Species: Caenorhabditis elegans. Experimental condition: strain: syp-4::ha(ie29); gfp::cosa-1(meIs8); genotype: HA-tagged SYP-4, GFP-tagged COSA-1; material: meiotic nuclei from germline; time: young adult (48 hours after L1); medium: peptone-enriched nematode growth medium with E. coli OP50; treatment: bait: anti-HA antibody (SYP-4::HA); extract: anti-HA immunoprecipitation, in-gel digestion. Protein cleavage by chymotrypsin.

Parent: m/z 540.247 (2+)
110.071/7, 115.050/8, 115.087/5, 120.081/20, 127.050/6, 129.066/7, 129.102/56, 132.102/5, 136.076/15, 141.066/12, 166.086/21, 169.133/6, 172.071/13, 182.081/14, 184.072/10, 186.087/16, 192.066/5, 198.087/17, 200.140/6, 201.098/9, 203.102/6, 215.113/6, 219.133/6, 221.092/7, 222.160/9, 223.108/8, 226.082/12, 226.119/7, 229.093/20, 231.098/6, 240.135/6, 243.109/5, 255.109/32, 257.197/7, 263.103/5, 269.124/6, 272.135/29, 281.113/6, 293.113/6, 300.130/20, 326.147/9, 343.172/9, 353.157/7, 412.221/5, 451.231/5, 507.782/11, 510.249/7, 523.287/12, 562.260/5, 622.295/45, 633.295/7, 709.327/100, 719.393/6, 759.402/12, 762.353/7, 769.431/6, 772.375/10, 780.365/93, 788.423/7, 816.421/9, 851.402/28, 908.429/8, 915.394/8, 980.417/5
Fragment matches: 166.09 y1 +F | 451.23 y3 +RE | 622.30 y5 +GN | 709.33 y6 +S | 780.37 y7 +A | 851.40 y8 +A | 908.43 y9 +G | 115.05 b2 +GG | 172.07 b3 +G | 229.09 b4 +G | 300.13 b5 +A | 762.35 y7-H2O | 353.16 b6-H2O | 201.10 a4 | 272.14 a5 | 129.07 int. GA | 186.09 int. GGA | 243.11 int. GGGA | 120.08 imm(F)
Best hit: GGGGAASGNREF
Confidence: 99%
Molecular formula: C43H66N16O17
Monoisotopic mass: 1078.4792 Da
Share of listed intensity explained: 52%
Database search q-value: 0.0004
Protein: RNA-binding protein FUS (fust-1, Q18265)
Residues: 180-191
Taxon: Caenorhabditis elegans
Measured neutral mass: 1078.479 Da